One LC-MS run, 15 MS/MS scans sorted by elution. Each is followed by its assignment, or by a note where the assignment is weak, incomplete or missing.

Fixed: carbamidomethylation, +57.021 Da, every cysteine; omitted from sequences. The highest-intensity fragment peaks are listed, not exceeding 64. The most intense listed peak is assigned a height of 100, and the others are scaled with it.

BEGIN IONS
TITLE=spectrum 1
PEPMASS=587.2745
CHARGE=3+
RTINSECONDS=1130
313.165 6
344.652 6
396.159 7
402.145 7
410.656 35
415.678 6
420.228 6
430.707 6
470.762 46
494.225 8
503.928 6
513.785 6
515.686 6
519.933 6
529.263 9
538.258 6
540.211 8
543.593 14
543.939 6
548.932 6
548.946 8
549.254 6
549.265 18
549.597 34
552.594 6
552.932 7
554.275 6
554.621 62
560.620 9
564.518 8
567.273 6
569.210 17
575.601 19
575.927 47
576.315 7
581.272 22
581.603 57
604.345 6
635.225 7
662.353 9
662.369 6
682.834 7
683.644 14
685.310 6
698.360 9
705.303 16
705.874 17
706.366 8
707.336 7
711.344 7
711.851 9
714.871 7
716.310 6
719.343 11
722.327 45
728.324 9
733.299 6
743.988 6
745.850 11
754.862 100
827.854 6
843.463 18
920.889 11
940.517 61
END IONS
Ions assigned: y8+ = 843.463; y9+ +P = 940.517; y9++ = 470.762; y12++ +S(ph)RT = 682.834; y13++ +G = 711.344; y14++ +S = 754.862; y15+++ +H = 549.265; b4+ = 396.159; b7++ +S(ph)RT = 410.656; y13-H3PO4++ = 662.353; y14-H3PO4++ = 705.874; y14-H2O++ = 745.850; b7-H3PO4+ = 722.327; b7-NH3++ = 402.145; parent-H3PO4+++ = 554.621; parent-H2O+++ = 581.272; parent-NH3+++ = 581.603; y15+++ iso1 = 549.597; y13++ iso1 = 711.851
Candidate: NHSGS(ph)RTPPVALNSSR (50%) / NHSGSRT(ph)PPVALNSSR (40%)
These differ only in where the modification sits.

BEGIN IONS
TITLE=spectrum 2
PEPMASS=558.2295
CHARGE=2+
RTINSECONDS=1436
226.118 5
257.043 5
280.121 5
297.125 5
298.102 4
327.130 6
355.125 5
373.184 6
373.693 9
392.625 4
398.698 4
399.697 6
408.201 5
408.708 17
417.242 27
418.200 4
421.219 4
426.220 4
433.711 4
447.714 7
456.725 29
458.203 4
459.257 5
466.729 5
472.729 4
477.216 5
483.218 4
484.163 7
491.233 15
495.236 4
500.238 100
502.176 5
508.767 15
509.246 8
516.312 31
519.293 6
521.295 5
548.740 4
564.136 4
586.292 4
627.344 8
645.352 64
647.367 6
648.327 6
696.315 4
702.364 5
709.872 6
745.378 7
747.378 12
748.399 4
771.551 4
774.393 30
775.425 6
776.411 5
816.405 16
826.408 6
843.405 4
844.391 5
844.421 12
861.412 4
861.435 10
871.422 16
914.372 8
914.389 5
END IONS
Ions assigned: y3+ +LER = 417.242; y4+ +V = 516.312; y5+ +E = 645.352; y6+ +E = 774.393; y7+ +S = 861.435; y5-H2O+ = 627.344; y7-H2O+ = 843.405; y7-NH3+ = 844.391; b5-H3PO4+ = 502.176; parent-H3PO4++ = 509.246
Candidate: S(ph)SSEEVLER (45%) / SS(ph)SEEVLER (45%) / SSS(ph)EEVLER (10%)
These differ only in where the modification sits.

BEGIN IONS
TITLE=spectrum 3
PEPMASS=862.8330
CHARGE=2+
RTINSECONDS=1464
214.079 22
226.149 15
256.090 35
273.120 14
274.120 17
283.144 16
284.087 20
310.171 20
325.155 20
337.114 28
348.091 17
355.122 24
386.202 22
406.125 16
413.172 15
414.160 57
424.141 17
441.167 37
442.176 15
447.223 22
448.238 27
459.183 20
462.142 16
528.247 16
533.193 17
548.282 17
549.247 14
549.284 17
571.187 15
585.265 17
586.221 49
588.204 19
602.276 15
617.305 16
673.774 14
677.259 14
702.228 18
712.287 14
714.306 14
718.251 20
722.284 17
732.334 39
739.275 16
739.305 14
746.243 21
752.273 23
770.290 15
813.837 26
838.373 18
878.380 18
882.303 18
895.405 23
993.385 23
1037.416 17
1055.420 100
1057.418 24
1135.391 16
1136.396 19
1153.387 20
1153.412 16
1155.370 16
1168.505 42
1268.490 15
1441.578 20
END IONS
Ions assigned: y2+ +YK = 310.171; y4+ +TH = 548.282; y7+ +YDS(ph) = 993.385; y8+ +C = 1153.412; y12++ = 770.290; b5+ = 459.183; y5-H3PO4+ = 617.305; y6-H3PO4+ = 732.334; y7-H3PO4+ = 895.405; y8-H3PO4+ = 1055.420; y8-H2O+ = 1135.391; y8-NH3+ = 1136.396; y9-H3PO4+ = 1168.505; y12-H3PO4+ = 1441.578; b3-NH3+ = 284.087; b5-H2O+ = 441.167; a3+ = 273.120; parent-H3PO4++ = 813.837
Candidate: NADGTICYDS(ph)THYK (95%)

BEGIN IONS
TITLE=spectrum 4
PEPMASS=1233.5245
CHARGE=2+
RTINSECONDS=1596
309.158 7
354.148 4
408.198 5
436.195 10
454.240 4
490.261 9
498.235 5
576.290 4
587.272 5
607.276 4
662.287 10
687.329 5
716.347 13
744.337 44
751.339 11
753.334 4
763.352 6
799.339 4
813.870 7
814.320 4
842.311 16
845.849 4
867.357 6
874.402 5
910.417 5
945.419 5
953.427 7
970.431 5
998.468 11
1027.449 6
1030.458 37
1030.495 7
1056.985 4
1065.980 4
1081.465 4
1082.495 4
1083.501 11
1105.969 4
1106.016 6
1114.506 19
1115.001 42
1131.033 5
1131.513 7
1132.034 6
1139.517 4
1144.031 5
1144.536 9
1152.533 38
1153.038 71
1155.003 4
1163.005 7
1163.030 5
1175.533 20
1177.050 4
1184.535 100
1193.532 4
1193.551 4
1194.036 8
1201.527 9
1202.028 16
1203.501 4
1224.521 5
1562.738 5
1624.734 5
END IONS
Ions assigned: y4+ = 490.261; y6+ +M(ox)N = 751.339; y15+ = 1624.734; y18++ +SGH = 953.427; y20++ +PG = 1030.458; y21++ +A = 1065.980; y22++ +P = 1114.506; b9+ = 842.311; y5-NH3+ = 587.272; y20-CH4SO++ = 998.468; y21-H2O++ = 1056.985; b4-H3PO4+ = 309.158; b8-H3PO4+ = 607.276; b9-H3PO4+ = 744.337; b11-H3PO4+ = 970.431; b12-H3PO4+ = 1027.449; a9+ = 814.320; parent-H3PO4++ = 1184.535; parent-CH4SO++ = 1201.527; parent-H2O++ = 1224.521; internal PGSGH = 436.195; y22++ iso1 = 1115.001; parent-CH4SO++ iso1 = 1202.028
Candidate: AS(ph)PAPGSGHPEGPGAHLDM(ox)NSLDR (90%)

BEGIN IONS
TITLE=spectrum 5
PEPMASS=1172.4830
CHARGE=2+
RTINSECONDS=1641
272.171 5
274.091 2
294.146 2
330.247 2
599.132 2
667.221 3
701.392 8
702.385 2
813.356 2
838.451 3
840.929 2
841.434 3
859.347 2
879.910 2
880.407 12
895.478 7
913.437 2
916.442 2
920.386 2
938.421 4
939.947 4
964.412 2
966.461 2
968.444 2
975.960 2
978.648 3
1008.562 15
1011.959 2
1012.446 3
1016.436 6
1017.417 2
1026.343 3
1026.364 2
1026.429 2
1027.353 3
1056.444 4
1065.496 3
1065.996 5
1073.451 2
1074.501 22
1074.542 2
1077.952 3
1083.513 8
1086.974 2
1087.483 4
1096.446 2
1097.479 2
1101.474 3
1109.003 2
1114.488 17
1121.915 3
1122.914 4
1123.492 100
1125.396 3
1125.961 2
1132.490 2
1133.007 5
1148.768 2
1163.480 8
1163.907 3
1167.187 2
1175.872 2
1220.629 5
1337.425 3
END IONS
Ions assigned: y2+ +PR = 272.171; y6+ = 701.392; y7+ +H = 838.451; y8+ +G = 895.478; y9+ +L = 1008.562; y11+ +PD = 1220.629; y15++ = 880.407; y18-H3PO4++ = 975.960; y18-NH3++ = 1016.436; y19-NH3++ = 1073.451; b8-H3PO4+ = 859.347; b9-H3PO4+ = 1026.343; parent-H3PO4++ = 1123.492; parent-H2O++ = 1163.480; b9-H3PO4+ iso1 = 1027.353
Candidate: T(ph)NSSDSERS(ph)PDLGHSTQIPR (60%) / TNSS(ph)DSERS(ph)PDLGHSTQIPR (15%) / TNS(ph)SDSERS(ph)PDLGHSTQIPR (10%)
These differ only in where the modification sits.

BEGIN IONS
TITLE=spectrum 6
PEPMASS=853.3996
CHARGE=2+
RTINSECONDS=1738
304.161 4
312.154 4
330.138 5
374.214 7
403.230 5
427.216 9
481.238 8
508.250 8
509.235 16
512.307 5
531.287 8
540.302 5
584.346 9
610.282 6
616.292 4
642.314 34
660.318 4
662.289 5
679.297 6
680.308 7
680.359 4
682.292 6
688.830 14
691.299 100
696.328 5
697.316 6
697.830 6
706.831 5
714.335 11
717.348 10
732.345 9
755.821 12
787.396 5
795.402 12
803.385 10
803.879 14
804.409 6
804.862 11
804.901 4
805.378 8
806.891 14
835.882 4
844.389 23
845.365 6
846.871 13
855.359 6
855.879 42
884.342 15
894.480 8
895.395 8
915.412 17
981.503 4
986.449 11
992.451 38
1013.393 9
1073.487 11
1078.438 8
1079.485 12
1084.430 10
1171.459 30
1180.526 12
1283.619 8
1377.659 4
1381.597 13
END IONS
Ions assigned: y3+ +AQR = 374.214; y5+ +PL = 584.346; y8+ +GSS(ph) = 895.395; y9+ +P = 992.451; y10+ +S = 1079.485; y11+ +T = 1180.526; y13++ +PV = 688.830; y14++ +S = 732.345; b3+ +QNS = 330.138; b7+ = 714.335; y9-H3PO4+ = 894.480; y10-H3PO4+ = 981.503; y13-NH3++ = 680.308; b5-H2O+ = 508.250; b5-NH3+ = 509.235; b6-NH3+ = 610.282; b7-H2O+ = 696.328; b7-NH3+ = 697.316; parent-H3PO4++ = 804.409; parent-H2O++ = 844.389
Candidate: QNSPVTSPGSS(ph)PLAQR (85%) / QNSPVTSPGS(ph)SPLAQR (10%)
These differ only in where the modification sits.

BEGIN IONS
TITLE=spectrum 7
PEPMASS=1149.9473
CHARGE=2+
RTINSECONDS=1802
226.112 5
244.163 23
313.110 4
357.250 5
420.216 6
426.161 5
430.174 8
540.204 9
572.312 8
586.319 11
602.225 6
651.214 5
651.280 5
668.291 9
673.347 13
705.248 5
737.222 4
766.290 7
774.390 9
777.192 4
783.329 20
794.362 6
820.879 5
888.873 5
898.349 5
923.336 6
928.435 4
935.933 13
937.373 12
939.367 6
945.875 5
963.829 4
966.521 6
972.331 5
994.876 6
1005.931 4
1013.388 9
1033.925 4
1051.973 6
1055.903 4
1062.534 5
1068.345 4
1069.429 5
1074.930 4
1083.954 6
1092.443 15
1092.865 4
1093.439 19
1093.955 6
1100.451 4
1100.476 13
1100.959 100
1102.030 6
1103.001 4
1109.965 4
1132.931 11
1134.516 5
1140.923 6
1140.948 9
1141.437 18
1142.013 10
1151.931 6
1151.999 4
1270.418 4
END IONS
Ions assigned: y2+ +PK = 244.163; y3+ +L = 357.250; y5+ +ND = 586.319; y6+ +S = 673.347; y7+ +T = 774.390; y16++ = 937.373; y17++ +D = 994.876; b3+ +YFD = 426.161; b4+ +N = 540.204; b5+ +K = 668.291; b6+ +D = 783.329; b7+ +D = 898.349; b8+ +D = 1013.388; y17-H3PO4++ = 945.875; b5-NH3+ = 651.280; b6-NH3+ = 766.290; parent-H3PO4++ = 1100.959; parent-H2O++ = 1140.948; parent-NH3++ = 1141.437
Candidate: YFDNKDDDS(ph)DTETSNDLPK (75%) / YFDNKDDDSDT(ph)ETSNDLPK (25%)
These differ only in where the modification sits.

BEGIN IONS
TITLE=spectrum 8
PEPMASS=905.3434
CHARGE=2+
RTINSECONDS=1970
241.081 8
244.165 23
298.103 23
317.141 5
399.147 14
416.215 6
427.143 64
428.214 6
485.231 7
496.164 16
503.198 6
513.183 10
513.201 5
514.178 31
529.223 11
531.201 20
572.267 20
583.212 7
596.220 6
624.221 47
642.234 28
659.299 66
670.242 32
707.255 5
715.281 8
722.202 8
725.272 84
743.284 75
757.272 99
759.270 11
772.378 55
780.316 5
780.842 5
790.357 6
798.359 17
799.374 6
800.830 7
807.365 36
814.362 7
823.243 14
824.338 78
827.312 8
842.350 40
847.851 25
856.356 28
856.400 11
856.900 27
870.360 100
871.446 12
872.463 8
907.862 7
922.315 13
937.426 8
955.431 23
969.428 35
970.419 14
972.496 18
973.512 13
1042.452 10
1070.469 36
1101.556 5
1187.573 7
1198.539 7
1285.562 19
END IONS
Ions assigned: y2+ +PK = 244.165; y5+ +GS(ph)D = 583.212; y6+ +S = 670.242; y7+ +S = 757.272; y8+ +L = 870.360; y9+ +V = 969.428; y10+ +T = 1070.469; y11+ +Q = 1198.539; y12+ +S = 1285.562; y15++ +EGE = 800.830; y4-H3PO4+ = 428.214; y5-H3PO4+ = 485.231; y6-H3PO4+ = 572.267; y7-H3PO4+ = 659.299; y8-H3PO4+ = 772.378; y9-H3PO4+ = 871.446; y10-H3PO4+ = 972.496; y12-H3PO4+ = 1187.573; b2-H3PO4+ = 241.081; b3-H3PO4+ = 298.103; b4-H3PO4+ = 427.143; b5-H3PO4+ = 514.178; b6-H3PO4+ = 642.234; b6-H2O+ = 722.202; b7-H3PO4+ = 743.284; b7-H2O+ = 823.243; b8-H3PO4+ = 842.350; b8-H2O+ = 922.315; b9-H3PO4+ = 955.431; b10-H3PO4+ = 1042.452; parent-H3PO4++ = 856.356; internal SQTV = 416.215
Candidate: (ac)-S(ph)EGESQTVLSSGS(ph)DPK (98%)

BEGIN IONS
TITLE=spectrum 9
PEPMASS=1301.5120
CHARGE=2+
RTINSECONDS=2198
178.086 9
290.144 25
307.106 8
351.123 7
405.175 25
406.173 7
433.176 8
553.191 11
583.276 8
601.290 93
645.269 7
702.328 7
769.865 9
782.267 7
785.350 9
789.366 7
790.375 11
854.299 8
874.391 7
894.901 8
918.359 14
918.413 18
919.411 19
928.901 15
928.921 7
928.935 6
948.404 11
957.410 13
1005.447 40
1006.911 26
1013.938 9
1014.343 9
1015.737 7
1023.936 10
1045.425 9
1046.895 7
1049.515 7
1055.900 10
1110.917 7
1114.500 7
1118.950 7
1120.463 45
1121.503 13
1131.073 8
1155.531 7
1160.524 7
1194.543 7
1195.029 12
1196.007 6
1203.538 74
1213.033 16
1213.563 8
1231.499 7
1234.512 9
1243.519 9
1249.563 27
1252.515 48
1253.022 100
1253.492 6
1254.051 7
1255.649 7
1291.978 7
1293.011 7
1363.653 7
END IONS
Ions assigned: y2+ +DR = 290.144; y3+ +D = 405.175; y5+ +PV = 601.290; y6+ +T = 702.328; y7+ +S = 789.366; y8+ +E = 918.413; y9+ +S = 1005.447; y10+ +D = 1120.463; y5-H2O+ = 583.276; y18-NH3++ = 1006.911; parent-H3PO4++ = 1252.515; parent-NH3++ = 1293.011; y8+ iso1 = 919.411; parent-H3PO4++ iso1 = 1253.022
Candidate: S(ph)YLEGSS(ph)DNQLKDSESTPVDDR (45%) / S(ph)YLEGS(ph)SDNQLKDSESTPVDDR (20%) / S(ph)Y(ph)LEGSSDNQLKDSESTPVDDR (10%) / SYLEGS(ph)S(ph)DNQLKDSESTPVDDR (5%)
These differ only in where the modification sits.

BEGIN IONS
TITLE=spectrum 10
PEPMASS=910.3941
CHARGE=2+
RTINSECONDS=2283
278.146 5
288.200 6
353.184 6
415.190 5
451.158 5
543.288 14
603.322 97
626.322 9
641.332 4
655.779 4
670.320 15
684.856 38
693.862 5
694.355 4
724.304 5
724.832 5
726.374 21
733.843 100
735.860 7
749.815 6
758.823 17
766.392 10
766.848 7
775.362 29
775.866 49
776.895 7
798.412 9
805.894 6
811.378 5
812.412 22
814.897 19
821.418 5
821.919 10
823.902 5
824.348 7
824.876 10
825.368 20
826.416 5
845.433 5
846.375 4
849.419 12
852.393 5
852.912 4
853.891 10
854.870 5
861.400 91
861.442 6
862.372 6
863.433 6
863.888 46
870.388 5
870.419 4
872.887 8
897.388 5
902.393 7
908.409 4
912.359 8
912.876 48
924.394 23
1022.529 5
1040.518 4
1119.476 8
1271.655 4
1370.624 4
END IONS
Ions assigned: y5+ = 603.322; y8+ +PGS(ph) = 924.394; y13++ = 733.843; y14++ +T(ph) = 824.348; b4+ = 451.158; y8-H3PO4+ = 826.416; y12-H3PO4+ = 1271.655; y13-H3PO4++ = 684.856; y13-H2O++ = 724.832; y14-H3PO4++ = 775.362; b4-H3PO4+ = 353.184; b7-H3PO4+ = 670.320; b8-H3PO4+ = 798.412; b11-H3PO4+ = 1119.476; parent-H3PO4++ = 861.400; internal PPGYK = 543.288; y14-H3PO4++ iso1 = 775.866
Candidate: TAT(ph)PPGYKPGS(ph)PPSFR (90%)

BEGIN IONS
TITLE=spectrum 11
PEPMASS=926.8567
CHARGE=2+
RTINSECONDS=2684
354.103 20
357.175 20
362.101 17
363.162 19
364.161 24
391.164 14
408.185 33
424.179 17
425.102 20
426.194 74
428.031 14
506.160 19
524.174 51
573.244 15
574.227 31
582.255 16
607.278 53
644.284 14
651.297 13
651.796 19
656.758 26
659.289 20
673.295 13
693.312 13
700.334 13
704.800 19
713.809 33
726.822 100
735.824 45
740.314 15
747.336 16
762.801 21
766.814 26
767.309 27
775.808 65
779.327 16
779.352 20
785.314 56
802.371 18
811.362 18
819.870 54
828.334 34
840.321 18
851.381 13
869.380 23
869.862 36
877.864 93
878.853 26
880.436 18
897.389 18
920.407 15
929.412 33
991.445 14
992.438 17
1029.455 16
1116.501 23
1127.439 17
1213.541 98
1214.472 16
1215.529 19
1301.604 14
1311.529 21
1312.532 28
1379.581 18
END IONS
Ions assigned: y5+ = 574.227; y7+ +HE = 840.321; y10+ +TGE = 1127.439; y11+ +S = 1214.472; y12+ +P = 1311.529; b3+ +VSS(ph) = 354.103; y4-H3PO4+ = 363.162; y10-H3PO4+ = 1029.455; y11-H3PO4+ = 1116.501; y12-H3PO4+ = 1213.541; y12-H3PO4++ = 607.278; y16-H3PO4++ = 828.334; b4-H3PO4+ = 357.175; b5-H2O+ = 524.174; b15-H3PO4++ = 766.814; parent-H3PO4++ = 877.864; b15-H3PO4++ iso1 = 767.309; y12+ iso1 = 1312.532
Candidate: VSS(ph)TSPSTGEHELS(ph)AGF (50%) / VS(ph)STSPSTGEHELS(ph)AGF (25%) / VSSTS(ph)PSTGEHELS(ph)AGF (15%)
These differ only in where the modification sits.

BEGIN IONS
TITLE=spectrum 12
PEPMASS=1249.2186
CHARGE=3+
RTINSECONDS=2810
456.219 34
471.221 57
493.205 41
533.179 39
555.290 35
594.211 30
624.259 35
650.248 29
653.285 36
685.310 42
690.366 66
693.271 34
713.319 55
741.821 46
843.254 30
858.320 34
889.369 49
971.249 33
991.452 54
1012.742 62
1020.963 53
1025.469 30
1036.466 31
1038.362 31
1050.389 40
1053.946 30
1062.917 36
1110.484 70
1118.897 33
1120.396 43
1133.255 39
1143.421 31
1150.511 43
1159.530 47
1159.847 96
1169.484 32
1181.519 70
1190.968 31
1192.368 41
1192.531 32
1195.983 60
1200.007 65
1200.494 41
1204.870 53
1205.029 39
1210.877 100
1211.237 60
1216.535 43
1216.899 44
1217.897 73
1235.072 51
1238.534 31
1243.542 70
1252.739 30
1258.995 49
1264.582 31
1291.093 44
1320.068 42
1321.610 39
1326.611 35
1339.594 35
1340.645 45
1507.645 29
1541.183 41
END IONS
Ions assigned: y6+ = 690.366; y10+ = 1110.484; y11+ +A = 1181.519; y13+ +SA = 1339.594; b12+ = 1169.484; y13-H2O+ = 1321.610; b6-H3PO4+ = 471.221; b7-H2O+ = 650.248; b18-NH3++ = 889.369; b25-H2O++ = 1238.534; parent-H3PO4+++ = 1216.535; parent-NH3+++ = 1243.542
Candidate: T(ph)ASAGTVSDAEVHSISNSSHSSITSAASSMDSLDIDK (20%) / TAS(ph)AGTVSDAEVHSISNSSHSSITSAASSMDSLDIDK (15%) / TASAGT(ph)VSDAEVHSISNSSHSSITSAASSMDSLDIDK (10%)
These differ only in where the modification sits.

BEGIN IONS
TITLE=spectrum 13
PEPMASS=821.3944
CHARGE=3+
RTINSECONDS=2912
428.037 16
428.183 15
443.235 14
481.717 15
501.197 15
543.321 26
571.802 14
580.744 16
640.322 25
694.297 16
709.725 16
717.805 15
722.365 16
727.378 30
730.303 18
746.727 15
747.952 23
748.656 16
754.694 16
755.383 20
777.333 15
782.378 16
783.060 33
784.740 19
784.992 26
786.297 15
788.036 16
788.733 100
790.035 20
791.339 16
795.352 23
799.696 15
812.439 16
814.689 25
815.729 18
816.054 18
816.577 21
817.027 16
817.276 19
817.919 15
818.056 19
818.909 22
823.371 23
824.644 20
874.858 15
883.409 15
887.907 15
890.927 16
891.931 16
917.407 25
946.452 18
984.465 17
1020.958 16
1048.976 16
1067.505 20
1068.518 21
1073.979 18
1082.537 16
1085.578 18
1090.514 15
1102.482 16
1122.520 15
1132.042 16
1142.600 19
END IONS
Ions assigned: y10+ = 1085.578; y11+ +G = 1142.600; y11++ = 571.802; y17++ = 946.452; y19++ +NQ = 1067.505; y20+++ +Q = 754.694; b6+ = 727.378; b14++ = 795.352; y20-H3PO4++ = 1082.537; y20-H2O++ = 1122.520; b12-H3PO4++ = 640.322; parent-H3PO4+++ = 788.733; parent-NH3+++ = 815.729
Candidate: SLQNQRPLS(ph)ESGPDNELSILGK (65%) / SLQNQRPLSES(ph)GPDNELSILGK (20%)
These differ only in where the modification sits.

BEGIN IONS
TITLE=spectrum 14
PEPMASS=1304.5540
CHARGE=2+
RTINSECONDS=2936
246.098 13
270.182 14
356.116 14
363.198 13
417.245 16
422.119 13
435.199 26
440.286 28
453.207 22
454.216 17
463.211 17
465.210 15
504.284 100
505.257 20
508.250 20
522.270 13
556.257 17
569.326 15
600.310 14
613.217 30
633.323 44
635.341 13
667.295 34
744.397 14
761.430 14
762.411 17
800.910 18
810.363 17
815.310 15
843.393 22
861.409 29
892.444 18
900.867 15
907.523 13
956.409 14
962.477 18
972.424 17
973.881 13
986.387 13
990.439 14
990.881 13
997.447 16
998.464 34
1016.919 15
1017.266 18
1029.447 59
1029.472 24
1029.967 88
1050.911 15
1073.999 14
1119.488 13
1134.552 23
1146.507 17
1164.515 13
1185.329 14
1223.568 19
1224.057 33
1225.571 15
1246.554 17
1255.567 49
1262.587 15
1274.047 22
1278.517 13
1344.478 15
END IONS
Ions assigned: y4+ = 504.284; y5+ +E = 633.323; y6+ +K = 761.430; y10+ = 1262.587; b4+ = 453.207; y4-CH4SO+ = 440.286; y5-CH4SO+ = 569.326; y6-NH3+ = 744.397; y17-H3PO4++ = 1029.472; y19-H3PO4++ = 1146.507; b4-H2O+ = 435.199; b8-H3PO4+ = 861.409; b9-H3PO4+ = 990.439; b10-H3PO4+ = 1119.488; parent-H3PO4++ = 1255.567
Candidate: FAFSPLS(ph)EEEEEDEQKEPM(ox)LK (45%) / FAFS(ph)PLSEEEEEDEQKEPM(ox)LK (45%)
These differ only in where the modification sits.

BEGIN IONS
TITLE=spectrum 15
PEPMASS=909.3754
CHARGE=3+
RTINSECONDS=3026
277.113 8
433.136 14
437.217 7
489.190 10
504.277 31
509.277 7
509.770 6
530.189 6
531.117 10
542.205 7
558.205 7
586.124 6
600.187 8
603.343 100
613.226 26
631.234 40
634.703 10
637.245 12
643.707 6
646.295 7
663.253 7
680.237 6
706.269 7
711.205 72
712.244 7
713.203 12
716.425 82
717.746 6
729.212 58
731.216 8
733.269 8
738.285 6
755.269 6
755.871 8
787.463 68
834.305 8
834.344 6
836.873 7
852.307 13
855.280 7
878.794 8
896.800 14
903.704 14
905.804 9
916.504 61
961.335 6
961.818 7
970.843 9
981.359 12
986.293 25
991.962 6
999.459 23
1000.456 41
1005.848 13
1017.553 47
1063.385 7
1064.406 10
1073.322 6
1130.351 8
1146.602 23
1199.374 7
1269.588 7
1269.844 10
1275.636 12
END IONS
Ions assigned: y5+ = 504.277; y6+ +V = 603.343; y7+ +L = 716.425; y8+ +A = 787.463; y9+ +E = 916.504; y10+ +T = 1017.553; y10++ = 509.277; y11+ +E = 1146.602; y12+ +E = 1275.636; y19++ = 999.459; b4+ = 531.117; b6+ +PT = 729.212; b8+ +PC = 986.293; b9+ +S = 1073.322; b10+ +G = 1130.351; b4-H3PO4+ = 433.136; b5-H3PO4+ = 530.189; b6-H3PO4+ = 631.234; b6-H2O+ = 711.205; b11-H2O+ = 1199.374; parent-NH3+++ = 903.704
Candidate: M(ox)SES(ph)PTPCSGSSFEETEALVNTAAK (75%) / M(ox)S(ph)ESPTPCSGSSFEETEALVNTAAK (20%)
These differ only in where the modification sits.

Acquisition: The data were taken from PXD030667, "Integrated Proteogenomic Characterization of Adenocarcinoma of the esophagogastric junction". The sample was taken from Homo sapiens. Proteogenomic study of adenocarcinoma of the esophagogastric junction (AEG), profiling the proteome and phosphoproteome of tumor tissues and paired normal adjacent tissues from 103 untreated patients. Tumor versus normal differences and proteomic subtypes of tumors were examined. Enzyme: trypsin. Acquired on autoflex.